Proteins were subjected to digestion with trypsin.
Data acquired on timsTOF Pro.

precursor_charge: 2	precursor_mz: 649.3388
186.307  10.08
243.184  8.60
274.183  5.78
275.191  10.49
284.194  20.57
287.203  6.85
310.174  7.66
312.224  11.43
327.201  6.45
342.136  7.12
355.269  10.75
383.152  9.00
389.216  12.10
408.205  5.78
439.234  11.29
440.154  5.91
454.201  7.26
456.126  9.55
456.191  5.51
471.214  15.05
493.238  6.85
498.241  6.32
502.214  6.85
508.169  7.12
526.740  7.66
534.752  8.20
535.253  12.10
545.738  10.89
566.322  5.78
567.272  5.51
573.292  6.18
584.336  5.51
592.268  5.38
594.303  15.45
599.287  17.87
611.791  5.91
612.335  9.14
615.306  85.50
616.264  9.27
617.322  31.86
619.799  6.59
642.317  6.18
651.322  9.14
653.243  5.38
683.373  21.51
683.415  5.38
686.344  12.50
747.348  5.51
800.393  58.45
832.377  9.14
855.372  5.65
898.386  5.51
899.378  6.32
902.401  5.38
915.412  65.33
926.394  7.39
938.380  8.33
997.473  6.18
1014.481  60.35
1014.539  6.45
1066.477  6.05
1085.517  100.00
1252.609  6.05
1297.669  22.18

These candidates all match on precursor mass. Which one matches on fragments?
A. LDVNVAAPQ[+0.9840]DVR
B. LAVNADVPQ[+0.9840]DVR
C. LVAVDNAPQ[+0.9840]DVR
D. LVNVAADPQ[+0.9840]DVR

Best fit: C

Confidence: 98%
Annotation:
274.183 → y2
284.194 → b3
389.216 → y3
534.752 → y10-NH3++
584.336 → a6
612.335 → b6
615.306 → y5
683.373 → b7
686.344 → y6
800.393 → y7
898.386 → y8-NH3
915.412 → y8
997.473 → y9-NH3
1014.481 → y9
1085.517 → y10
1297.669 → parent